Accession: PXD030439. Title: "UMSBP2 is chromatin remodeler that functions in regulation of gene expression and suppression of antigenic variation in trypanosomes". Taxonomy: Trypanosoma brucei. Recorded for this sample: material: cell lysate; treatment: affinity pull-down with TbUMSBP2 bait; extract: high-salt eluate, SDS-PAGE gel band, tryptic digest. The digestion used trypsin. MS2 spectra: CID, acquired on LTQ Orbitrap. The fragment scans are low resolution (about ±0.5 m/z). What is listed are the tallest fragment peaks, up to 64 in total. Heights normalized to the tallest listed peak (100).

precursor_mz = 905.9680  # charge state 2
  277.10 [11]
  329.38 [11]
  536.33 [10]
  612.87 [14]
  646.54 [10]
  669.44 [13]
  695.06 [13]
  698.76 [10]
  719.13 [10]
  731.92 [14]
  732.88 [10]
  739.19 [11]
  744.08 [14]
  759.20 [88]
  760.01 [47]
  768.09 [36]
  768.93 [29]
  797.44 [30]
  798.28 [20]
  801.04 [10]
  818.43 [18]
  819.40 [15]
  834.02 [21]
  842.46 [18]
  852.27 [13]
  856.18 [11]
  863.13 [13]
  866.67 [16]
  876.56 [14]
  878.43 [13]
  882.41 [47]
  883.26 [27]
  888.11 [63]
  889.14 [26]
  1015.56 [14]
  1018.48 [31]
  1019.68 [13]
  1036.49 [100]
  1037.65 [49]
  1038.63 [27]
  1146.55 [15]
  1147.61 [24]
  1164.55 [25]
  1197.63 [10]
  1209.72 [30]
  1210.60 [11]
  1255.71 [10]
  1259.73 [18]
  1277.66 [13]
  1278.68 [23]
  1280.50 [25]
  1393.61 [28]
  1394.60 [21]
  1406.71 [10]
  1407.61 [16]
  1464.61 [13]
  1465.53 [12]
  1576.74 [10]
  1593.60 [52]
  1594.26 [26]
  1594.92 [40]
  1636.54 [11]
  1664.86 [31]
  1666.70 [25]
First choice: YLQELQPVSEAIAEAK and a sodium ion in place of a proton (+21.982 Da), position not fixed by the fragments, probability 0.90
Source protein: Nuclear segregation protein (Tb10.61.2670, Q388I7)
Location: 168-183
Taxon: Trypanosoma brucei
Measured neutral mass: 1809.921 Da
Fragment assignments:
  277.10 [11] b2
  329.38 [11] ?
  536.33 [10] ?
  612.87 [14] ?
  646.54 [10] ?
  669.44 [13] b5
  695.06 [13] ?
  698.76 [10] ?
  719.13 [10] ?
  731.92 [14] ?
  732.88 [10] ?
  739.19 [11] ?
  744.08 [14] ?
  759.20 [88] y14-H2O 2+
  760.01 [47] ?
  768.09 [36] y14 2+
  768.93 [29] ?
  797.44 [30] b6
  798.28 [20] ?
  801.04 [10] ?
  818.43 [18] y8
  819.40 [15] ?
  834.02 [21] ?
  842.46 [18] ?
  852.27 [13] ?
  856.18 [11] ?
  863.13 [13] ?
  866.67 [16] ?
  876.56 [14] b7-H2O
  878.43 [13] ?
  882.41 [47] ?
  883.26 [27] ?
  888.11 [63] ?
  889.14 [26] ?
  1015.56 [14] ?
  1018.48 [31] ?
  1019.68 [13] ?
  1036.49 [100] ?
  1037.65 [49] ?
  1038.63 [27] ?
  1146.55 [15] ?
  1147.61 [24] ?
  1164.55 [25] ?
  1197.63 [10] ?
  1209.72 [30] b10
  1210.60 [11] b10 iso1
  1255.71 [10] y12
  1259.73 [18] ?
  1277.66 [13] ?
  1278.68 [23] ?
  1280.50 [25] b11
  1393.61 [28] b12
  1394.60 [21] b12 iso1
  1406.71 [10] y13
  1407.61 [16] ?
  1464.61 [13] b13
  1465.53 [12] b13 iso1
  1576.74 [10] b14-NH3
  1593.60 [52] b14
  1594.26 [26] ?
  1594.92 [40] ?
  1636.54 [11] ?
  1664.86 [31] b15
  1666.70 [25] ?